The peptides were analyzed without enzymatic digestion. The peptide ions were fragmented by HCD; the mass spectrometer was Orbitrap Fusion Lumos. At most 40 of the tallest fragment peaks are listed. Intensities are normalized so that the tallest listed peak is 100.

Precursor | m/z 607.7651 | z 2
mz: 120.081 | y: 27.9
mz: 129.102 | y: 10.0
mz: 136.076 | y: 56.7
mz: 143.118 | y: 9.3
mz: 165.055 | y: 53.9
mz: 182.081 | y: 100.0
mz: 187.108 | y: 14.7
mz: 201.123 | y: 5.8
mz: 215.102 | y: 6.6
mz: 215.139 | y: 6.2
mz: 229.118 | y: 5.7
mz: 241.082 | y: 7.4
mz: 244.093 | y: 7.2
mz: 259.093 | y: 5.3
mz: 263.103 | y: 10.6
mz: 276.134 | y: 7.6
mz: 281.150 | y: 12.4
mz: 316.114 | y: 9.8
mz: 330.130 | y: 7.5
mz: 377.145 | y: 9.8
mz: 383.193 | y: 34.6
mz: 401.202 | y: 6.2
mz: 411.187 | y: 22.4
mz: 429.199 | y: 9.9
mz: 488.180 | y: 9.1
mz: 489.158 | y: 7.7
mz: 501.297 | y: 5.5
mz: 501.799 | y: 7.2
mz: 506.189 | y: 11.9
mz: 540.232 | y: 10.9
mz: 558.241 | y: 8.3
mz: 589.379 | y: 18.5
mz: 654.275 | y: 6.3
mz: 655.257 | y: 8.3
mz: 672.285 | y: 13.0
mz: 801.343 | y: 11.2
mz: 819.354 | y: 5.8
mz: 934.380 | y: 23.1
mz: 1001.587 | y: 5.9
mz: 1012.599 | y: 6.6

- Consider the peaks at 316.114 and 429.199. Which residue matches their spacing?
  It works out to 113.085, which fits leucine or isoleucine (L/I) (residue mass 113.084).

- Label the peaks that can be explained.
  imm F = 120.081 | imm Y = 136.076 | y1 = 182.081 | DV-CO internal = 187.108 | DV internal = 215.102 | b2-H2O = 241.082 | EN internal = 244.093 | b2 = 259.093 | FD internal = 263.103 | y2 = 281.150 | b3 = 316.114 | NFD internal = 377.145 | a4 = 401.202 | b4-H2O = 411.187 | b4 = 429.199 | ENFD internal = 506.189 | b5-H2O = 540.232 | b5 = 558.241 | b6-H2O = 654.275 | b6-NH3 = 655.257 | b6 = 672.285 | b7-H2O = 801.343 | b7 = 819.354 | b8 = 934.380

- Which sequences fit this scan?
  * EEGIENFDVY	99%

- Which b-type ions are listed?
  b2, b3, b4, b5, b6, b7 and b8.

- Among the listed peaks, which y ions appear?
  y1 and y2.

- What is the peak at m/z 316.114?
  You are looking at b3 at m/z 316.114, which corresponds to the first 3 residues (EEG), charge 1+.

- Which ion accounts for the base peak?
  At m/z 182.081: y1, corresponding to the last residue (Y), charge 1+.